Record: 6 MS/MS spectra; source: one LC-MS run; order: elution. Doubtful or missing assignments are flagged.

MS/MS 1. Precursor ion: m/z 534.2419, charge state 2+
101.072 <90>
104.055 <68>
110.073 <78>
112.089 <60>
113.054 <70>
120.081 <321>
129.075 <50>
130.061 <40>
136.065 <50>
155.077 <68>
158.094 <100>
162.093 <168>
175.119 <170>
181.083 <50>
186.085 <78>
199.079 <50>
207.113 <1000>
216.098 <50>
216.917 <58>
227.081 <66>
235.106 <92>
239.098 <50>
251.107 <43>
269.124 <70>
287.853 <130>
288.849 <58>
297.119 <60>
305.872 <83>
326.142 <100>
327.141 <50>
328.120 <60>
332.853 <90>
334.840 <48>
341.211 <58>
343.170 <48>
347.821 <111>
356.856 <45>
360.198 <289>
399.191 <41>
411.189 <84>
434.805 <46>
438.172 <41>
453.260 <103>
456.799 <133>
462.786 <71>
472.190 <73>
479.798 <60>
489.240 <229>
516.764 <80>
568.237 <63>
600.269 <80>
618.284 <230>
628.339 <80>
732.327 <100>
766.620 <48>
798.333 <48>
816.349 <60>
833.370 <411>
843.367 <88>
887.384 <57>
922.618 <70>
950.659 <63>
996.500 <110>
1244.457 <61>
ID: SFTNEEGQR
Match confidence: firm
Explained intensity: 50%
Bonds covered: 6 of 8
Taxon: Corynebacterium glutamicum
Fragment annotation: 101.072 is imm. Q; 120.081 is imm. F; 158.094 is y1-NH3; 175.119 is y1; 186.085 is internal GQ; 207.113 is a2; 216.098 is internal TN; 235.106 is b2; 343.170 is y3-NH3; 360.198 is y3; 489.240 is y4; 600.269 is y5-H2O; 618.284 is y5; 732.327 is y6; 816.349 is y7-NH3; 833.370 is y7

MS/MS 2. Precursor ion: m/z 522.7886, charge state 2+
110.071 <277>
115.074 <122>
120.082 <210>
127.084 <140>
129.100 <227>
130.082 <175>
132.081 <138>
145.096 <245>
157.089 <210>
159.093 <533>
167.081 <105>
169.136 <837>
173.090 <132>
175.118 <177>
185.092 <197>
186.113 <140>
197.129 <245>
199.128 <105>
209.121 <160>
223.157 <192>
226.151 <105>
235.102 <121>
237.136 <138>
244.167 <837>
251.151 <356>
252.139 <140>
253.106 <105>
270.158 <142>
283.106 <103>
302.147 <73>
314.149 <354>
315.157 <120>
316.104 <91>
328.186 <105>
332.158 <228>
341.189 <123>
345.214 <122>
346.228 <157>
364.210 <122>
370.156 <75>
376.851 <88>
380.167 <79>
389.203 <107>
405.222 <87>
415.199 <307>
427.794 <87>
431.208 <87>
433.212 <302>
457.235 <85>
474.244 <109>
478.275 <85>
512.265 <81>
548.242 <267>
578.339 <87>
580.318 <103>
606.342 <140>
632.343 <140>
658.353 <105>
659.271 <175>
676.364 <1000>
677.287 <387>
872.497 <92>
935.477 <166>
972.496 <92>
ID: ATPVPSFTPK
Match confidence: good
Explained intensity: 26%
Bonds covered: 4 of 9
Taxon: Corynebacterium glutamicum
Fragment annotation: 120.082 is imm. F; 145.096 is a2; 173.090 is b2; 244.167 is y2; 328.186 is y3-NH3; 345.214 is y3; 433.212 is internal PSFT; 478.275 is y9-H2O++; 658.353 is y6-H2O; 676.364 is y6; 872.497 is y8

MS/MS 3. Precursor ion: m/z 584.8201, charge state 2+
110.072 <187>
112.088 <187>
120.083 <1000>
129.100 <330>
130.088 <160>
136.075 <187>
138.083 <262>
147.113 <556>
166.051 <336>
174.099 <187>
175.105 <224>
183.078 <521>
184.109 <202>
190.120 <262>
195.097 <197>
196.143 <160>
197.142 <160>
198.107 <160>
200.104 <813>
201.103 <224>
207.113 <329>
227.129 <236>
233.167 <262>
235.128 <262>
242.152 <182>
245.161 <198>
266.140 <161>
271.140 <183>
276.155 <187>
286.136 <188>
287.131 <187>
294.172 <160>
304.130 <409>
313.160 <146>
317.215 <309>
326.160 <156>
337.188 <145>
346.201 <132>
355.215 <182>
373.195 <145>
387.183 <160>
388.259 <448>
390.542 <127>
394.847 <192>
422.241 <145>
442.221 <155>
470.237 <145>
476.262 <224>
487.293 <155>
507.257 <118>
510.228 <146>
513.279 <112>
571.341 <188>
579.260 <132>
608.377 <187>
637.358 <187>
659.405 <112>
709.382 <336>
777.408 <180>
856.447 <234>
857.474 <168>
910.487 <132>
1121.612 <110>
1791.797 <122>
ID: AQLFSSFAGLK
Match confidence: firm
Explained intensity: 31%
Bonds covered: 6 of 10
Taxon: Corynebacterium glutamicum
Fragment annotation: 120.083 is imm. F; 130.088 is y1-NH3; 147.113 is y1; 183.078 is b2-NH3; 200.104 is b2; 317.215 is y3; 388.259 is y4; 476.262 is y9-H2O++; 709.382 is y7; 856.447 is y8

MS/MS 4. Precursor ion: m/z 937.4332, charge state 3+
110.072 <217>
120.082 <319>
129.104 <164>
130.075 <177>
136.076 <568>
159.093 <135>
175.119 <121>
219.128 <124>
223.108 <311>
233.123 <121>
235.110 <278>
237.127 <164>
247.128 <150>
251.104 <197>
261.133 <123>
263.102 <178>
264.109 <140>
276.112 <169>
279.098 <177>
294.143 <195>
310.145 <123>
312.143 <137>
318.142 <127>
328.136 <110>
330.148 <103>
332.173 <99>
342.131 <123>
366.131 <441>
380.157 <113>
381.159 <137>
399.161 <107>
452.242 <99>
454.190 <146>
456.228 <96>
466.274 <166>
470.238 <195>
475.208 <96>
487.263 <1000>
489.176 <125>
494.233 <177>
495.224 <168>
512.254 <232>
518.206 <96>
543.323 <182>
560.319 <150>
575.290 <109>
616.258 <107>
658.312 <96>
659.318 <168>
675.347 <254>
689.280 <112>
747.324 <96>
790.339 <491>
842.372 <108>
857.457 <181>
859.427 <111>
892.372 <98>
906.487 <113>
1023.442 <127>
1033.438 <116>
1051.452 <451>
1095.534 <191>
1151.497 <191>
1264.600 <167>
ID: SSHSLYDFNLATYDTGDTFDQTLAK
Match confidence: tentative
Fragment annotation: 110.072 is imm. H; 120.082 is imm. F; 129.104 is y1-H2O; 136.076 is imm. Y; 399.161 is b4; 494.233 is b5-H2O; 790.339 is b7; 1033.438 is b9-H2O; 1051.452 is b9; 1095.534 is y10

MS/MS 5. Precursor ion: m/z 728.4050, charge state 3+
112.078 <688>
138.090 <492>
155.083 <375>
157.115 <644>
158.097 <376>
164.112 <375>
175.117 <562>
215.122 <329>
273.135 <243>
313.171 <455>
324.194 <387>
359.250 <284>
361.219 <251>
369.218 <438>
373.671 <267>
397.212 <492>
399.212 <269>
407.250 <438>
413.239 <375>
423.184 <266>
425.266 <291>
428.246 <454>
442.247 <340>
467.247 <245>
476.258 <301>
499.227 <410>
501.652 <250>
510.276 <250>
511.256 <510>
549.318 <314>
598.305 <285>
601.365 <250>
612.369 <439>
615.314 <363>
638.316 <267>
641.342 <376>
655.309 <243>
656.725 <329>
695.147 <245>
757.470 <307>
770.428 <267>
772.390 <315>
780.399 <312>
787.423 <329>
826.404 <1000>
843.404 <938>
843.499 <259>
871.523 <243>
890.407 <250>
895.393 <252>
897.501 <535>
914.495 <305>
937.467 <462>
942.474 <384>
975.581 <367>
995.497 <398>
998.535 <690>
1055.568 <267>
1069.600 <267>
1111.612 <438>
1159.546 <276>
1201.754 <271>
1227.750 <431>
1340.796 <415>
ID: RSIEELDVLLEERIEALR
Match confidence: good
Explained intensity: 26%
Bonds covered: 7 of 17
Taxon: Corynebacterium glutamicum
Fragment annotation: 175.117 is y1; 601.365 is y5; 612.369 is y10-H2O++; 615.314 is b5; 757.470 is y6; 826.404 is b7-NH3; 843.404 is b7; 914.495 is a8; 942.474 is b8; 998.535 is y8-NH3; 1055.568 is b9; 1111.612 is y9-NH3; 1340.796 is y11

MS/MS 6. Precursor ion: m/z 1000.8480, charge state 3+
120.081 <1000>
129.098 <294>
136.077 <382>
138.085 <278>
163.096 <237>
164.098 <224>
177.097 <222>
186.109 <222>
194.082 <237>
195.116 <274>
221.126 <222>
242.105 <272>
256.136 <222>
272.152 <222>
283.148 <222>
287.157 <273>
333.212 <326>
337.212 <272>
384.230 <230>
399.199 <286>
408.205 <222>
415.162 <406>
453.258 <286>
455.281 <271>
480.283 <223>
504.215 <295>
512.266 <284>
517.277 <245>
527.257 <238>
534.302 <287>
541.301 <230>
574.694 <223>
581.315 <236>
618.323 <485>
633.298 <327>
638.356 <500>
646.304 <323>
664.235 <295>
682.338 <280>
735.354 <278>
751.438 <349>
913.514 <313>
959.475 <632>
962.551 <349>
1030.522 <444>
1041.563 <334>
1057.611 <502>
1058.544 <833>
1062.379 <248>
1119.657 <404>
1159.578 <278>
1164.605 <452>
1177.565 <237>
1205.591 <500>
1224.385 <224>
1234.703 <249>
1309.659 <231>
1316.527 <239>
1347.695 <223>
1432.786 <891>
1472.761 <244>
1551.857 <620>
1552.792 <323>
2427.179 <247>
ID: ELYDRPANVFVAGFIGSPAMNLGTFSVK
Match confidence: good
Explained intensity: 24%
Bonds covered: 8 of 27
Taxon: Corynebacterium glutamicum
Fragment annotation: 120.081 is imm. F; 136.077 is imm. Y; 333.212 is y3; 480.283 is y4; 638.356 is y6; 751.438 is y7; 959.475 is b8; 1058.544 is b9; 1164.605 is y11; 1205.591 is b10

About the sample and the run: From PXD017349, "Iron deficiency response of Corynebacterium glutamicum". The sample analysed here came from Corynebacterium glutamicum ATCC 13032. The study examines how the soil bacterium Corynebacterium glutamicum adjusts its proteome to iron limitation during growth in glucose minimal medium. Wild-type cells were grown with regular (36 µM) or low (1 µM) iron in biological triplicates, with technical replicates, and harvested in late exponential phase. They were analysed by shotgun nanoLC-MS/MS and SWATH-MS quantification. The sample: strain: ATCC 13032; genotype: wild type; material: cells; medium: glucose minimal medium; time: late exponential phase; treatment: regular iron; dose: 36 µM iron. Enzyme used for proteolysis: trypsin. Spectra were acquired on TripleTOF 6600.